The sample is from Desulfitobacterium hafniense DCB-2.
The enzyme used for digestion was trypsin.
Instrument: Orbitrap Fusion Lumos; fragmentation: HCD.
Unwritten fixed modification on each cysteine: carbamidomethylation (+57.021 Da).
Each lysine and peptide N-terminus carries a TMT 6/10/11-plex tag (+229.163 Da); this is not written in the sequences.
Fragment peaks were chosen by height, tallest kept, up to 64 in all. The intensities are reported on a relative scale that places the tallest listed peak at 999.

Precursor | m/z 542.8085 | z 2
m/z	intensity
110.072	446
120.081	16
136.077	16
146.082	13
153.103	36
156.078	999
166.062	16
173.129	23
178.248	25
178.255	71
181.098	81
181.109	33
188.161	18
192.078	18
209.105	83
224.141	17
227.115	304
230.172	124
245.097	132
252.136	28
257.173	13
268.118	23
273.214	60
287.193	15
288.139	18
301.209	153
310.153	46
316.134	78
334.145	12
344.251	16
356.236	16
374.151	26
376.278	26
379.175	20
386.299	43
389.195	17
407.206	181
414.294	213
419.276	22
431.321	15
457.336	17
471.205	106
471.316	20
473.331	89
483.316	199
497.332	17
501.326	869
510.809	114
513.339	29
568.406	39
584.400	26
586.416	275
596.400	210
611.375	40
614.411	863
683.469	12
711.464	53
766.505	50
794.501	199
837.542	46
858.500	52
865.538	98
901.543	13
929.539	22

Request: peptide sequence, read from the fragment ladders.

At charge 2+, a precursor m/z of 542.8085 gives a neutral mass of 1083.602 Da.

Reading from the C-terminal end, the y series starts at water plus a proton (19.018):
y1 156.078: +137.060 = H
y2 227.115: +71.037 = A
y3 374.151: +147.036 = M(+15.99)
y4 471.205: +97.054 = P
Subtracting the last y ion from MH+: 613.40 = residues left unassigned

b ions, from the N-terminus, starting at a proton (1.007):
b1 301.209: +300.202 = A with the terminal +229.16
b2 414.294: +113.085 = L/I
b3 501.326: +87.032 = S
b4 614.411: +113.085 = L/I
b5 711.464: +97.053 = P
b6 858.500: +147.036 = M(+15.99)
b7 929.539: +71.039 = A
From the final b ion to the whole peptide (MH+ minus water): 137.06 = H

Match: ALSIPM(ox)AH, calculated mass 1083.595 Da. The ladders do not distinguish L from I.

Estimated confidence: almost certain
Peak labels:
| m/z | ion |
|---|---|
| 156.078 | y1 |
| 501.326 | b3 |
| 614.411 | b4 |
| 110.072 | imm(H) |
| 227.115 | y2 |
| 586.416 | a4 |
| 414.294 | b2 |
| 596.400 | b4-H2O |
| 794.501 | b6-CH4SO |
| 483.316 | b3-H2O |
| 407.206 | y4-CH4SO |
| 301.209 | b1 |
| 245.097 | PM(ox) internal |
| 230.172 | tag ion |
| 510.809 | parent-CH4SO^2 |
| 471.205 | y4 |
| 865.538 | b7-CH4SO |
| 473.331 | a3 |
| 209.105 | y2-H2O |
| 316.134 | PM(ox)A internal |
| 273.214 | a1 |
| 711.464 | b5 |
| 858.500 | b6 |
| 310.153 | y3-CH4SO |
| 386.299 | a2 |
| 374.151 | y3 |
| 929.539 | b7 |
| 901.543 | a7 |
| 683.469 | a5 |